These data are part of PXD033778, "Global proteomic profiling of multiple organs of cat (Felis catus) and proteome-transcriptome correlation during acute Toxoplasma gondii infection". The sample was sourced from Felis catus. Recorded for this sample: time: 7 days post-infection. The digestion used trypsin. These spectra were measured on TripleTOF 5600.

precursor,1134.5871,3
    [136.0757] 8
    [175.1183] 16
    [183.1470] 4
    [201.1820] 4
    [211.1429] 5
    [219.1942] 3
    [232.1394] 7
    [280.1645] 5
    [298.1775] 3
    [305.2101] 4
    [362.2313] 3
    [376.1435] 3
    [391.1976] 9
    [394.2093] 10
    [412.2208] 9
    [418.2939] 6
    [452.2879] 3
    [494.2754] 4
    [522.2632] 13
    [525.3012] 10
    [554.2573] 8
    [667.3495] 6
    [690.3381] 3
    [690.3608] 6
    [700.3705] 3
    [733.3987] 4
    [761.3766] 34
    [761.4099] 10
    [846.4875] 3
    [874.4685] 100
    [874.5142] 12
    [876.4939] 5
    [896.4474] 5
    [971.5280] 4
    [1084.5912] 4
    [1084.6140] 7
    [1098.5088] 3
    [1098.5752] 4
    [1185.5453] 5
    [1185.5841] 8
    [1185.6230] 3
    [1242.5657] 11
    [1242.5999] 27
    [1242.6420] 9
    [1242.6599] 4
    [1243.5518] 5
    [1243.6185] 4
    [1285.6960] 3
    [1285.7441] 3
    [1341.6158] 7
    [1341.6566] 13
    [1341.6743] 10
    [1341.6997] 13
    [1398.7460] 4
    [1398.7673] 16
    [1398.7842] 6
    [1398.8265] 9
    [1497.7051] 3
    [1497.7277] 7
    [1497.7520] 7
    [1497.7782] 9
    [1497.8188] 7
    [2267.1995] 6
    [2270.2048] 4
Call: (+304.21)-GC(+57.02)PAALPLSNLYETLGVVGSTTTQLYTDR
Estimated probability: 0.99
Runners-up: none in contention
Molecular formula: C142[13C]7H241N38[15N]O49S | Monoisotopic mass: 3400.7491 Da | Mass error: -2.8 ppm | Matched intensity: 61% | Backbone bonds with an ion: 18 of 28 | From protein: Transforming growth factor-beta-induced protein ig-h3 (TGFBI, A0ABI7XWC1) | Protein positions: 96-124 | Observed mass: 3400.739 Da | Order not shown by the fragments: P3-A4, S9-N10, Y12-L15, G16-V17, S20-T22, T23-Q24, T27-D28
Ion assignments: 175.1183: y1, 391.1976: y3, 554.2573: y4, 667.3495: y5, 896.4474: y7, 1185.5841: y10, 1242.5999: y11, 1341.6566: y12, 1497.7520: y14, 362.2313: b1, 522.2632: b2, 690.3608: b4, 761.3766: b5, 874.4685: b6, 971.5280: b7, 1084.6140: b8, 1285.6960: b10, 1398.7673: b11, 494.2754: a2, 733.3987: a5, 211.1429: int(LP), 280.1645: int(PLS-18), 298.1775: int(PLS), 412.2208: int(PLSN), 525.3012: int(PLSNL), 136.0757: immonium Y, 305.2101: intact tag